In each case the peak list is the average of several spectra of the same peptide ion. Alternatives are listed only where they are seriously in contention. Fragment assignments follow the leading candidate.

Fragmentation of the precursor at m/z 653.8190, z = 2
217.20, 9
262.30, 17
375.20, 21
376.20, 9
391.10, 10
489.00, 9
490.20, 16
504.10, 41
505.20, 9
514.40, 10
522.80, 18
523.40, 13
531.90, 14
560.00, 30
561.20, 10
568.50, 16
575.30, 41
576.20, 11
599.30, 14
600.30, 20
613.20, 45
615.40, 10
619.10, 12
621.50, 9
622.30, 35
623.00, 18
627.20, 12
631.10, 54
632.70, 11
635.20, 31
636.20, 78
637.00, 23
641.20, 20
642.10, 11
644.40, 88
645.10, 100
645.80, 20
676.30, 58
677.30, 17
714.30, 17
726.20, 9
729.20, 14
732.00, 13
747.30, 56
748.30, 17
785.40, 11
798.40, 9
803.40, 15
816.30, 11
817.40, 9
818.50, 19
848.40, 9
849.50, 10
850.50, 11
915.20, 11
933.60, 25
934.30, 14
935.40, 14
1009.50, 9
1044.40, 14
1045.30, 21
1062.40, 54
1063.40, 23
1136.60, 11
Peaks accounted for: 262.30 y2 +SR | 375.20 y3 +I | 504.10 y4 +E | 575.30 y5 +A | 676.30 y6 +T | 747.30 y7 +A | 818.50 y8 +A | 1062.40 y10 +ED | 531.90 y10 2+ | 489.00 b4 | 560.00 b5 +A | 631.10 b6 +A | 803.40 b8 +TA | 1045.30 b10 +EI | 1044.40 y10-H2O | 613.20 b6-H2O | 714.30 b7-H2O | 785.40 b8-H2O | 645.10 precursor-H2O 2+ | 505.20 y4 iso1 | 576.20 y5 iso1 | 677.30 y6 iso1 | 748.30 y7 iso1 | 1063.40 y10 iso1
ID: LMEDAATAEISR
ID confidence: firm, 99%
Modified residues: none
Elemental formula: C53H91N15O21S
Protein: Malate synthase A (aceB, P08997)
Taxon: Escherichia coli
Order not fixed by the main ion series: L1-M2, E3-D4, S11-R12

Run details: Sampled organism(s): Escherichia coli. Peptides were fragmented with CID. Fragments were measured at unit resolution, so match them within 0.5 m/z.